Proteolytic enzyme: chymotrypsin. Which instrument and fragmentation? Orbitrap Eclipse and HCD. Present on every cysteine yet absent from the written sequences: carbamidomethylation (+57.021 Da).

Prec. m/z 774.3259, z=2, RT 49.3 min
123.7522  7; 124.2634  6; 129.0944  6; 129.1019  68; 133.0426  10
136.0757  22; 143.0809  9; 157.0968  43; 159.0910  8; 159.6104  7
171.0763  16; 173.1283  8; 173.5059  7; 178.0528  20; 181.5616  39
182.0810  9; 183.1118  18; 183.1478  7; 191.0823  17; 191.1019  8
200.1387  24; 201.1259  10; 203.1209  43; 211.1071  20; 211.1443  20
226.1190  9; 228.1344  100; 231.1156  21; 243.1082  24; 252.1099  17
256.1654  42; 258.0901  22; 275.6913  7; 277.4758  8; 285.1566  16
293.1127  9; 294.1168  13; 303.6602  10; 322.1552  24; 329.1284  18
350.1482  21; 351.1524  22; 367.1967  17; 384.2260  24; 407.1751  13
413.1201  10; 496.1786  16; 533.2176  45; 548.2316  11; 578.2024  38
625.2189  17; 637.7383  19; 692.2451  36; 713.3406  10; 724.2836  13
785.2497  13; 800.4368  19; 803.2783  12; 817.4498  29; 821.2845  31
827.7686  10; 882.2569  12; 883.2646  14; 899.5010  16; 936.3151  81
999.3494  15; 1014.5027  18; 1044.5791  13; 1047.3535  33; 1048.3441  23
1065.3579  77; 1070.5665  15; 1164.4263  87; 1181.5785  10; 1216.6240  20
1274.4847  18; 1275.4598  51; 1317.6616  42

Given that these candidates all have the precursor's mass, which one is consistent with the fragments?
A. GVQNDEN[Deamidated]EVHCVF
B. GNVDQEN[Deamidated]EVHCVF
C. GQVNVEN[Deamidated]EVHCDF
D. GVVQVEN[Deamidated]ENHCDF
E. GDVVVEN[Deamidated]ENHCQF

D
Totals of matched b and y ions: 2 for A, 0 for B, 2 for C, 9 for D and 0 for E.

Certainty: firm
Fragment matches:
a2 129.1019
imm C(cam) 133.0426
b2 157.0968
b3 256.1654
b4-NH3 367.1967
b4 384.2260
internal HCD 413.1201
internal N[Deamidated]ENH 496.1786
y4 578.2024
y10-H2O(2+) 637.7383
y5 692.2451
y6-H2O 803.2783
y6 821.2845
y7 936.3151
y8-H2O 1047.3535
y8 1065.3579
y9 1164.4263
y10-H2O 1274.4847
y10-NH3 1275.4598